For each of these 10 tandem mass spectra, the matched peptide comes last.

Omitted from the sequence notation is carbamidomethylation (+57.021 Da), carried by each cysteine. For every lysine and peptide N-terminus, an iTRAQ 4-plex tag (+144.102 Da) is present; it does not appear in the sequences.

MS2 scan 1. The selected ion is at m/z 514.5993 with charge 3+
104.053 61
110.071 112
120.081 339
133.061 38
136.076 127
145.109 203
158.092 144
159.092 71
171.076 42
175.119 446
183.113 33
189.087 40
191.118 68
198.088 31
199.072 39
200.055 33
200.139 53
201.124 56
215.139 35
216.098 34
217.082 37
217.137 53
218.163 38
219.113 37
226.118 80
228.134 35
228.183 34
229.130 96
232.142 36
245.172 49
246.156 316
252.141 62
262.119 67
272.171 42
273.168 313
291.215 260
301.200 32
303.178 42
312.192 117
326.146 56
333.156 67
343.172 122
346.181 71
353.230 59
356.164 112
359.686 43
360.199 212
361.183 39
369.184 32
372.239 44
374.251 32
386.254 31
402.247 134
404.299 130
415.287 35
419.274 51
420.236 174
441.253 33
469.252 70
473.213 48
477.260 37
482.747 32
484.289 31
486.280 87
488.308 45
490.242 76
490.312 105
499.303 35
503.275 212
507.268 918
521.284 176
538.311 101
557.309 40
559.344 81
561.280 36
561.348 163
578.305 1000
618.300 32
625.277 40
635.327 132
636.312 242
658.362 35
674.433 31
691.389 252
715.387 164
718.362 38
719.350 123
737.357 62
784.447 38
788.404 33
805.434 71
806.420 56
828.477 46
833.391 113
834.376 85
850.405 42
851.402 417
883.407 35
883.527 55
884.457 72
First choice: QFTN(+0.98)TNLAFNAR
Certainty: 90%
Other possibilities: QFTNTN(+0.98)LAFNAR, probability 5%
Too few site-determining ions to place the modification firmly.
Mods: deamidation on N4 | Precursor mass error: +0.3 ppm | Neutral mass: 1540.776 Da
Fragment matches (top candidate):
y(1)	175.119
y(2)	246.156
y(3)	360.199
y(4)	507.268
y(5)	578.305
y(6)	691.389
y(7)	805.434
b(1)	273.168
b(2)	420.236
b(3)	521.284
b(4)	636.312
b(5)	737.357
b(6)	851.402
y(1)-NH3	158.092
y(2)-NH3	229.130
y(3)-NH3	343.172
y(4)-NH3	490.242
y(5)-NH3	561.280
y(7)-NH3	788.404
b(3)-H2O	503.275
b(4)-H2O	618.300
b(5)-H2O	719.350
b(6)-H2O	833.391
b(6)-NH3	834.376
a(1)	245.172
TN(+0.98)-CO internal	189.087
AF-CO internal	191.118
TN-H2O internal	198.088
TN(+0.98)-H2O internal	199.072
NL-CO internal	200.139
TN internal	216.098
TN(+0.98) internal	217.082
AF internal	219.113
NL internal	228.134
FN internal	262.119
AFN internal	333.156
imm. F	120.081
cleaved tag	145.109

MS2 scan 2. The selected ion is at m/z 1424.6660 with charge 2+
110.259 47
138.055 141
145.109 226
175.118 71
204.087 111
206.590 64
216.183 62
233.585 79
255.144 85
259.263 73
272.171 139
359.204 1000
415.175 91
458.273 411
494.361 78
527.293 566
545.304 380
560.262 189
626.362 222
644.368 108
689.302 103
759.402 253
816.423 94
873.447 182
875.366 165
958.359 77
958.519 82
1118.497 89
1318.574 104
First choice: VDVSVDGGLTWQEAELEGEEQCPR via the M+1 peak
Certainty: 98%
Other possibilities: none
Mods: only the fixed ones | Neutral mass: 2847.317 Da (M+1 peak)
Fragment matches:
y(1)	175.118
y(2)	272.171
y(4)	560.262
y(5)	689.302
y(7)	875.366
b(2)	359.204
b(3)	458.273
b(4)	545.304
b(5)	644.368
b(6)	759.402
b(7)	816.423
b(8)	873.447
y(2)-NH3	255.144
y(3)-NH3	415.175
b(4)-H2O	527.293
b(5)-H2O	626.362
a(1)	216.183
cleaved tag	145.109

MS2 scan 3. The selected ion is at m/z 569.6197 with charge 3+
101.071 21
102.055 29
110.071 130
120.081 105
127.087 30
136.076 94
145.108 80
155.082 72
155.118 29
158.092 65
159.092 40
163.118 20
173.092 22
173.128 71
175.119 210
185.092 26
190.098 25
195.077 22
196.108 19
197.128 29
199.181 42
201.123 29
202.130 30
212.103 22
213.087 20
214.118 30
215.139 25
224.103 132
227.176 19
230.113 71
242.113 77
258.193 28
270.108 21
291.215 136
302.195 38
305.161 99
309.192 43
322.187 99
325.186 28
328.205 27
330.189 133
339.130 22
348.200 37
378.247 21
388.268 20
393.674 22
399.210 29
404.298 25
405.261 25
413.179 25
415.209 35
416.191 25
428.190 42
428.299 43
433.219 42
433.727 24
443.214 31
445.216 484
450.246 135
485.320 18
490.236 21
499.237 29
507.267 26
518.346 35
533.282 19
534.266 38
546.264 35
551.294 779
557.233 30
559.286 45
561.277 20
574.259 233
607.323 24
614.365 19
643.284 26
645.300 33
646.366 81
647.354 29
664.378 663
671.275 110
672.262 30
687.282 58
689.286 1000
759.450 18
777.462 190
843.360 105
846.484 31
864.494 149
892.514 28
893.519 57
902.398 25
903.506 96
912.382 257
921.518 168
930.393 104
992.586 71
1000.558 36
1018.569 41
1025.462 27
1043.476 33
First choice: GQN(+0.98)EDPGSLLTQFR
Certainty: 99%
Other possibilities: none
Mods: deamidation on N3 | Precursor mass error: -1.2 ppm | Neutral mass: 1705.837 Da
Fragment matches:
y(1)	175.119
y(2)	322.187
y(3)	450.246
y(4)	551.294
y(5)	664.378
y(6)	777.462
y(7)	864.494
y(8)	921.518
y(9)	1018.569
b(1)	202.130
b(2)	330.189
b(3)	445.216
b(4)	574.259
b(5)	689.286
b(7)	843.360
b(8)	930.393
b(9)	1043.476
y(1)-NH3	158.092
y(2)-NH3	305.161
y(3)-NH3	433.219
y(4)-H2O	533.282
y(4)-NH3	534.266
y(5)-H2O	646.366
y(5)-NH3	647.354
y(6)-H2O	759.450
y(7)-H2O	846.484
y(8)-H2O	903.506
y(9)-H2O	1000.558
b(3)-NH3	428.190
b(4)-NH3	557.233
b(5)-H2O	671.275
b(5)-NH3	672.262
b(8)-H2O	912.382
b(9)-H2O	1025.462
a(2)	302.195
a(4)	546.264
a(8)	902.398
PG-CO internal	127.087
PG internal	155.082
SL-CO internal	173.128
DP-CO internal	185.092
LT-H2O internal	197.128
LL-CO internal	199.181
SL internal	201.123
TQ-H2O internal	212.103
DP internal	213.087
LT internal	215.139
PGS-H2O internal	224.103
LL internal	227.176
TQ internal	230.113
PGS internal	242.113
DPG internal	270.108
imm. Q	101.071
imm. E	102.055
imm. F	120.081
cleaved tag	145.108

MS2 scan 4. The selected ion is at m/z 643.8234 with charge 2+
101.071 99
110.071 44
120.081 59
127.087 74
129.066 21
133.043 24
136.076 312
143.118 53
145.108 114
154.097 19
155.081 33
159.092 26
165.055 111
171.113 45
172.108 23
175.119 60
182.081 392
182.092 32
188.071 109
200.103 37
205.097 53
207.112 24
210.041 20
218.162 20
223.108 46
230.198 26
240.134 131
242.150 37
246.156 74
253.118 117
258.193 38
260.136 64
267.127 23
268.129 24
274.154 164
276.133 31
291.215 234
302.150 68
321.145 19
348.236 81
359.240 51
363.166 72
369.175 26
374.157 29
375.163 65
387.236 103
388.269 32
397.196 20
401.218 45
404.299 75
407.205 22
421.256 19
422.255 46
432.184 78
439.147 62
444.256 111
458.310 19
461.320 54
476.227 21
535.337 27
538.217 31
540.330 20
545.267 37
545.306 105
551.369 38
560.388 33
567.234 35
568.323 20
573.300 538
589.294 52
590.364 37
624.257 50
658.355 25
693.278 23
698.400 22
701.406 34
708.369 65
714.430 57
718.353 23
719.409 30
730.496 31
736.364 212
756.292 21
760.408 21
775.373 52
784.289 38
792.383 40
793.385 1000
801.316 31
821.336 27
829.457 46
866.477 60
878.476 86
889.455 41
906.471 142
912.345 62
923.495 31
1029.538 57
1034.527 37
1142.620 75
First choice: ELGEYGLQAY
Certainty: 99%
Other possibilities: none
Mods: only the fixed ones | Precursor mass error: +0.8 ppm | Neutral mass: 1285.632 Da
Fragment matches:
y(1)	182.081
y(2)	253.118
b(1)	274.154
b(2)	387.236
b(3)	444.256
b(4)	573.300
b(5)	736.364
b(6)	793.385
b(7)	906.471
b(8)	1034.527
y(3)-H2O	363.166
b(5)-H2O	718.353
b(6)-H2O	775.373
a(1)	246.156
a(2)	359.240
a(4)	545.306
a(5)	708.369
a(7)	878.476
LG-CO internal	143.118
LG internal	171.113
QA-CO internal	172.108
QA internal	200.103
LQ internal	242.150
imm. Q	101.071
imm. Y	136.076
cleaved tag	145.108

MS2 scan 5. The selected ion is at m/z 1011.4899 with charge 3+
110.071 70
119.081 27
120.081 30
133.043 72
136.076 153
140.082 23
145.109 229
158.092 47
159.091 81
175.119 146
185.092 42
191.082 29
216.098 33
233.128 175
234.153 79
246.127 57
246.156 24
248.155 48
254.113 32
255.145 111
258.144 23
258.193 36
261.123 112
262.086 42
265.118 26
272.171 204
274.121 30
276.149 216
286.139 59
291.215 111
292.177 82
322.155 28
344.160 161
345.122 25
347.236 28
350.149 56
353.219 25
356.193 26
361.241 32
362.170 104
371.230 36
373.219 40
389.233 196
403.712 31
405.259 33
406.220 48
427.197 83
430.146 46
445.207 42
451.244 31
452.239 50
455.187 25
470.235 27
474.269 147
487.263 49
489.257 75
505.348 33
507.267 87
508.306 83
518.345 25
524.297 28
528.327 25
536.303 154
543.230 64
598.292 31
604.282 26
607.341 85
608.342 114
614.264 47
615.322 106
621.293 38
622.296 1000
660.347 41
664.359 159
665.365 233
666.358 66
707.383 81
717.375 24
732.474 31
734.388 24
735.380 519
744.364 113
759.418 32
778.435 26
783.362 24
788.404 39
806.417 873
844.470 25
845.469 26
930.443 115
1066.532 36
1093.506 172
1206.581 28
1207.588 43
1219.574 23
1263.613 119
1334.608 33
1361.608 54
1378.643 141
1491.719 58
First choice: FNTDIAPYTTCLIN(+0.98)GIYWEQNTPR
Certainty: 90%
Other possibilities: none
Mods: deamidation on N14 | Precursor mass error: -1.0 ppm | Neutral mass: 3031.448 Da
Fragment matches:
y(1)	175.119
y(2)	272.171
y(3)	373.219
y(4)	487.263
y(5)	615.322
y(6)	744.364
y(7)	930.443
y(8)	1093.506
y(9)	1206.581
y(10)	1263.613
y(11)	1378.643
y(12)	1491.719
b(1)	292.177
b(2)	406.220
b(3)	507.267
b(4)	622.296
b(5)	735.380
b(6)	806.417
b(8)	1066.532
y(1)-NH3	158.092
y(2)-NH3	255.145
y(3)-NH3	356.193
y(4)-NH3	470.235
y(5)-NH3	598.292
y(11)-NH3	1361.608
b(3)-H2O	489.257
b(4)-H2O	604.282
b(5)-H2O	717.375
b(6)-H2O	788.404
a(5)	707.383
NT internal	216.098
PY-CO internal	233.128
CL-CO internal	246.127
PY internal	261.123
TC internal	262.086
YT internal	265.118
CL internal	274.121
IN(+0.98)G internal	286.139
YW-CO internal	322.155
PYT-H2O internal	344.160
YW internal	350.149
PYT internal	362.170
imm. F	120.081
imm. C(cam)	133.043
imm. Y	136.076
imm. W	159.091
cleaved tag	145.109

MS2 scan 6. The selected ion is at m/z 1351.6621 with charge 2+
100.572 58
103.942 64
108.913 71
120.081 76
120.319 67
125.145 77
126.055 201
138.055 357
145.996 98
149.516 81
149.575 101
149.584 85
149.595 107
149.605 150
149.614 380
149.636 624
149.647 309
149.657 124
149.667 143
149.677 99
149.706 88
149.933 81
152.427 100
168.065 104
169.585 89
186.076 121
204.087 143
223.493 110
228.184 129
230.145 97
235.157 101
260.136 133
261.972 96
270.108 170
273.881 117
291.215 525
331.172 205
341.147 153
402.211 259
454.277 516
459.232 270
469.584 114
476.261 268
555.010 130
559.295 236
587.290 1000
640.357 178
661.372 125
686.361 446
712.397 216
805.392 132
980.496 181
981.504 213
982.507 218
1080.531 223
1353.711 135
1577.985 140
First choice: DAAGQVWFTGLTNSEPGDAWYK via the M+1 peak
Certainty: 90%
Other possibilities: none
Mods: only the fixed ones | Neutral mass: 2701.310 Da (M+1 peak)
Fragment matches:
y(1)	291.215
y(2)	454.277
y(3)	640.357
y(7)	980.496
b(1)	260.136
b(2)	331.172
b(3)	402.211
b(4)	459.232
b(5)	587.290
b(6)	686.361
a(5)	559.295
PGD internal	270.108
PGDA internal	341.147
imm. F	120.081
y(7) iso1	981.504
y(7) iso2	982.507

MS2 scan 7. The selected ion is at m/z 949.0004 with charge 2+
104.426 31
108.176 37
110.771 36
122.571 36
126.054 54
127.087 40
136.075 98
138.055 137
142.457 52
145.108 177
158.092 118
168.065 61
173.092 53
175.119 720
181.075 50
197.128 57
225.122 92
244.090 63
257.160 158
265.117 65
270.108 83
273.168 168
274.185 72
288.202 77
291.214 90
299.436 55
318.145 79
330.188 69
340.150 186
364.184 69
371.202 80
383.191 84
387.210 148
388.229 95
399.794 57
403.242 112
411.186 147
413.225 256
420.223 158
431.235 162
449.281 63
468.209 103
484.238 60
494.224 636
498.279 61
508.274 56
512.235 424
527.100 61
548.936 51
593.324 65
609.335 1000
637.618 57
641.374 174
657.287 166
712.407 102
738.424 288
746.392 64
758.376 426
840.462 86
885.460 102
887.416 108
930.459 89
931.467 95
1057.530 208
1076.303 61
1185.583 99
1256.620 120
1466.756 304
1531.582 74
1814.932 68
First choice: QGTPLAQAVEGPSENVR
Certainty: 99%
Other possibilities: none
Mods: only the fixed ones | Precursor mass error: +2.1 ppm | Neutral mass: 1895.986 Da
Fragment matches:
y(1)	175.119
y(2)	274.185
y(3)	388.229
y(7)	758.376
y(8)	887.416
y(10)	1057.530
y(11)	1185.583
y(12)	1256.620
y(14)	1466.756
b(1)	273.168
b(2)	330.188
b(3)	431.235
b(5)	641.374
b(6)	712.407
b(7)	840.462
y(1)-NH3	158.092
y(2)-NH3	257.160
y(3)-NH3	371.202
b(3)-H2O	413.225
a(3)	403.242
VEGP internal	383.191
cleaved tag	145.108

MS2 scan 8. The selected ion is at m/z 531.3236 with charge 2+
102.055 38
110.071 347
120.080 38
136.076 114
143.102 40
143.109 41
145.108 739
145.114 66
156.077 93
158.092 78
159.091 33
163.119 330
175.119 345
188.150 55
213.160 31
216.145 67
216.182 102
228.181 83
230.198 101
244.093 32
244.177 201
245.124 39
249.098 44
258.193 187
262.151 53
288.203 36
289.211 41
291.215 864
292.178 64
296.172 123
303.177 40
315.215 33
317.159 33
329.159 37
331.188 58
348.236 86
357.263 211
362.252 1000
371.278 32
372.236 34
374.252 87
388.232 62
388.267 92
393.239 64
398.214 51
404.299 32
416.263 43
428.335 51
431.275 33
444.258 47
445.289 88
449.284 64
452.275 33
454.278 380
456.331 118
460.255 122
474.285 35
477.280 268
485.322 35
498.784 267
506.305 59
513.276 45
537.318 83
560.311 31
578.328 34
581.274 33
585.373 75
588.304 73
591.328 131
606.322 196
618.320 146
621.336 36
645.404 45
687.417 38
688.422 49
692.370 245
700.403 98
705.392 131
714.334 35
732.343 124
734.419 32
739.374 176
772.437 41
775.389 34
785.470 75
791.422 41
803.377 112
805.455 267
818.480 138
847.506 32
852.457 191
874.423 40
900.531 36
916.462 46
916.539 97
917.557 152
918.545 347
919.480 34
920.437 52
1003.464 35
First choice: VLVEN(+0.98)AK
Certainty: 99%
Other possibilities: none
Mods: deamidation on N5 | Precursor mass error: -4.3 ppm | Neutral mass: 1060.633 Da
Fragment matches:
y(1)	291.215
y(2)	362.252
y(3)	477.280
y(4)	606.322
y(5)	705.392
y(6)	818.480
b(1)	244.177
b(2)	357.263
b(3)	456.331
b(4)	585.373
b(5)	700.403
y(3)-NH3	460.255
a(1)	216.182
a(3)	428.335
imm. E	102.055
cleaved tag	145.108

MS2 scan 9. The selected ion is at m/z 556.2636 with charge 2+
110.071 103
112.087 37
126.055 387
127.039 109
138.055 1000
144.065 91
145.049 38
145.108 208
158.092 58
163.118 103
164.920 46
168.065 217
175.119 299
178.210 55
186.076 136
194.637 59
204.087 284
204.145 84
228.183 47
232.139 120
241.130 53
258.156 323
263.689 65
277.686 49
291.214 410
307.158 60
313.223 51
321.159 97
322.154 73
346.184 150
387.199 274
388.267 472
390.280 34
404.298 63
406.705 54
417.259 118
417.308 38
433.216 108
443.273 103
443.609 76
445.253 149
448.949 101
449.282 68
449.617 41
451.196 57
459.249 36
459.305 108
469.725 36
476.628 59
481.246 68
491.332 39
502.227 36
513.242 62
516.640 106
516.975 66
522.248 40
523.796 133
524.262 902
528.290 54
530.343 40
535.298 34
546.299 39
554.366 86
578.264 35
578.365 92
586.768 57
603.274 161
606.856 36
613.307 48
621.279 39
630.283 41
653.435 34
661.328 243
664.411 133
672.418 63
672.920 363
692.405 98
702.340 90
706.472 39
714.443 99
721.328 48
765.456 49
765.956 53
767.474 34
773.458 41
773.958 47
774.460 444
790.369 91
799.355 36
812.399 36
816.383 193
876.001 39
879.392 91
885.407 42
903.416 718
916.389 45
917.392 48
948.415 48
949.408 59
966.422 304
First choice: SNVTDEM(+15.99)R
Certainty: 85%
Other possibilities: none
Mods: oxidation on M7 | Precursor mass error: +2.6 ppm | Neutral mass: 1110.513 Da
Fragment matches:
y(1)	175.119
y(2)	322.154
y(3)	451.196
b(1)	232.139
b(2)	346.184
b(3)	445.253
b(4)	546.299
b(5)	661.328
b(6)	790.369
y(1)-NH3	158.092
y(2)-CH4SO	258.156
y(3)-CH4SO	387.199
y(4)-CH4SO	502.227
y(5)-CH4SO	603.274
y(6)-CH4SO	702.340
y(7)-CH4SO	816.383
b(4)-H2O	528.290
a(1)	204.145
a(3)	417.259
parent-CH4SO^2	524.262
imm. R-NH3	112.087
cleaved tag	145.108

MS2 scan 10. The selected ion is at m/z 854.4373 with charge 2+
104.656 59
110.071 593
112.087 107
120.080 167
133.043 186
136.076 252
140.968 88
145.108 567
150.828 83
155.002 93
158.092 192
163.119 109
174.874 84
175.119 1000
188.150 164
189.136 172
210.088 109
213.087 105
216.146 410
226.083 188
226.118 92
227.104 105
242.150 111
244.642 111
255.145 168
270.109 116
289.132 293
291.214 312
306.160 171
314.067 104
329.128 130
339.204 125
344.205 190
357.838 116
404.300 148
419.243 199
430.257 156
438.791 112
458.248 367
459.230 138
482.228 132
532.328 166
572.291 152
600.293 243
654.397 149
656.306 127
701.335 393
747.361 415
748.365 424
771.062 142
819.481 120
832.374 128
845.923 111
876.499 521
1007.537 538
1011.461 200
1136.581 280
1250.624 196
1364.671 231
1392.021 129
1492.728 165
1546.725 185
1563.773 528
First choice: AQNNEMGTSVLIMR
Certainty: 99%
Other possibilities: none
Mods: only the fixed ones | Precursor mass error: +2.0 ppm | Neutral mass: 1706.860 Da
Fragment matches:
y(1)	175.119
y(2)	306.160
y(3)	419.243
y(4)	532.328
y(7)	819.481
y(8)	876.499
y(9)	1007.537
y(10)	1136.581
y(11)	1250.624
y(12)	1364.671
y(13)	1492.728
b(1)	216.146
b(2)	344.205
b(3)	458.248
b(4)	572.291
b(5)	701.335
b(6)	832.374
y(1)-NH3	158.092
y(2)-NH3	289.132
a(1)	188.150
a(3)	430.257
parent-NH3^2	845.923
imm. R-NH3	112.087
cleaved tag	145.108

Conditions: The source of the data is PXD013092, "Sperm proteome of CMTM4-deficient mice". Derived from Mus musculus. Peptides were generated by digestion with trypsin. Measurements were performed with Q Exactive as the instrument.